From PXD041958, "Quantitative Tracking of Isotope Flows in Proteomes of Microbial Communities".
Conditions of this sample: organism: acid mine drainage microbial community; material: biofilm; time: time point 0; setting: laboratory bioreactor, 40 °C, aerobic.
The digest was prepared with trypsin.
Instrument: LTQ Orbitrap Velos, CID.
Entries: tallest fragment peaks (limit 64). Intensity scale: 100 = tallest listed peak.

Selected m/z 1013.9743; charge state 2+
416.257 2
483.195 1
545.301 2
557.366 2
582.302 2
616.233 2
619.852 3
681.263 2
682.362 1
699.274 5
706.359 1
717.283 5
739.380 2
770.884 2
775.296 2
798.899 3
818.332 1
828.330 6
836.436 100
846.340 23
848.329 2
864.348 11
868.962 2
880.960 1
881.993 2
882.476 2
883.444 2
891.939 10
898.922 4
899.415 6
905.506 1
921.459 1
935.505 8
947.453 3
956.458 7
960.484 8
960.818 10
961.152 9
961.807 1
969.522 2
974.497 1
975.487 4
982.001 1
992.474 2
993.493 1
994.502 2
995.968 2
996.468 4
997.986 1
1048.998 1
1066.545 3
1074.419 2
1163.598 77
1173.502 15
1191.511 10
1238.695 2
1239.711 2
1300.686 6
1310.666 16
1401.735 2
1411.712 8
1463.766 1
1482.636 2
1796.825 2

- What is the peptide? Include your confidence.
  DEWGGATFPMVPGHEIAGR
P(correct): 99%
Other possibilities: n/a

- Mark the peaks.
  416.257 is y4, 545.301 is y5, 682.362 is y6, 739.380 is y7, 836.436 is y8, 935.505 is y9, 1066.545 is y10, 1163.598 is y11, 582.302 is y11++, 1310.666 is y12, 1411.712 is y13, 706.359 is y13++, 798.899 is y16++, 891.939 is y17++, 956.458 is y18++, 616.233 is b6, 717.283 is b7, 864.348 is b8, 1191.511 is b11, 1482.636 is b14, 947.453 is y18-H2O++, 699.274 is b7-H2O, 846.340 is b8-H2O, 1173.502 is b11-H2O

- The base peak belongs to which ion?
  What appears at m/z 836.436 is y8, namely the last 8 residues (PGHEIAGR), charge 1+.